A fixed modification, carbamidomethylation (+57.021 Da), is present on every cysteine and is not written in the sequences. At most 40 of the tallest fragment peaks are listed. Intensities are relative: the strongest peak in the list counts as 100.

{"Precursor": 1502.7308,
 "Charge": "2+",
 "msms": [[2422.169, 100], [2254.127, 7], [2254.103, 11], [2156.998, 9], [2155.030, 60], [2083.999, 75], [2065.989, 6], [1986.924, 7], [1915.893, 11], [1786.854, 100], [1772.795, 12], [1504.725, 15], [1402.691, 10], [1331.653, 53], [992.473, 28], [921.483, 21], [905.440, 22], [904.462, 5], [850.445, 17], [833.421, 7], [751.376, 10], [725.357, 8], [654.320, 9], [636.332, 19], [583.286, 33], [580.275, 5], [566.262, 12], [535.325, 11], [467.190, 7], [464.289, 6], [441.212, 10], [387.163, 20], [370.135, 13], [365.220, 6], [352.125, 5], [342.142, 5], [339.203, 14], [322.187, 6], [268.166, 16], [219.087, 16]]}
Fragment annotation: {"322.187": "y2", "580.275": "y4", "905.440": "y7", "992.473": "y8", "1331.653": "y11", "1402.691": "y12", "1786.854": "y16", "1915.893": "y17", "1986.924": "y18", "2083.999": "y19", "2155.030": "y20", "2254.103": "y21", "2422.169": "y23", "387.163": "b5", "583.286": "b7", "751.376": "b9", "850.445": "b10", "921.483": "b11", "2065.989": "y19-H2O", "370.135": "b5-NH3", "467.190": "b6-NH3", "566.262": "b7-NH3", "833.421": "b10-NH3", "904.462": "b11-NH3", "268.166": "internal APV", "339.203": "internal PAVA", "365.220": "internal APVP", "464.289": "internal PVPAV", "535.325": "internal PVPAVA"}
Proposed peptides: {"SGGNAPVPAVAPAEPADTAPLESPVEEEFR": "90%"}
Modifications: none
Elemental formula: C131H202N34O47
Matched intensity: 86%
Bond coverage: 14 of 29
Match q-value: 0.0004
Taxon: Streptomyces rimosus
Observed mass: 3003.447 Da

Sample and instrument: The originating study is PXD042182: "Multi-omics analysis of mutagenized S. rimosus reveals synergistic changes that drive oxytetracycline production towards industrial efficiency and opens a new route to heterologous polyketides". Species: Streptomyces rimosus subsp. rimosus. Conditions of this sample: material: cells. Peptides were produced with trypsin as the protease. Measurements were performed with Q Exactive HF as the instrument. Fragment peaks have been charge-reduced to 1+ wherever their charge could be determined.